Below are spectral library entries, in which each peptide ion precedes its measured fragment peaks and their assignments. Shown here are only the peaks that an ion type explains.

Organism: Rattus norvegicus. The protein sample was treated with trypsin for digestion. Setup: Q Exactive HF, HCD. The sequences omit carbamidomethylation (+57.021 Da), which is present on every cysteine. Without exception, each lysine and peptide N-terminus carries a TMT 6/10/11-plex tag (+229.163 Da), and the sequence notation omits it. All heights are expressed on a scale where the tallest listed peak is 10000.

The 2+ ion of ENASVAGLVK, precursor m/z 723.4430
102.06 (int. 513) imm(E)
171.11 (int. 676) internal VA
230.17 (int. 10000) whole tag
331.22 (int. 804) a1
359.21 (int. 2690) b1
376.28 (int. 9049) y1
473.26 (int. 1799) b2
475.35 (int. 1982) y2
516.30 (int. 1194) a3
544.29 (int. 1784) b3
588.42 (int. 632) y3
631.33 (int. 2484) b4
645.45 (int. 2637) y4
702.40 (int. 655) a5
714.93 (int. 3794) precursor-NH3++
716.49 (int. 3782) y5
730.39 (int. 2580) b5
801.43 (int. 2099) b6
815.55 (int. 1156) y6
858.46 (int. 1566) b7
902.59 (int. 1832) y7
971.54 (int. 2553) b8
973.62 (int. 1226) y8
1070.61 (int. 1930) b9
1087.67 (int. 1604) y9
Estimated probability: 0.99

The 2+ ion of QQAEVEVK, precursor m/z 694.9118
102.06 (int. 487) imm(E)
230.17 (int. 10000) whole tag
330.24 (int. 1610) a1
358.23 (int. 5643) b1
376.28 (int. 6483) y1
458.29 (int. 502) a2
475.35 (int. 3327) y2
486.29 (int. 3150) b2
557.33 (int. 1665) b3
604.39 (int. 2053) y3
685.91 (int. 1941) precursor-H2O++
703.46 (int. 2324) y4
785.44 (int. 2047) b5
832.50 (int. 1237) y5
903.54 (int. 2163) y6
914.48 (int. 2837) b6
1013.55 (int. 2372) b7
1031.59 (int. 3208) y7
Estimated probability: 0.99

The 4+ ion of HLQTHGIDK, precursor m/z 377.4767
110.07 (int. 10000) imm(H)
184.12 (int. 1001) b1++
230.17 (int. 9625) whole tag
282.83 (int. 1309) b5+++
339.24 (int. 680) a1
367.23 (int. 3258) b1
423.74 (int. 693) b5++
452.26 (int. 1539) b6++
480.32 (int. 637) b2
491.30 (int. 5685) y2
608.38 (int. 864) b3
661.41 (int. 806) y4
709.42 (int. 811) b4
Estimated probability: 0.99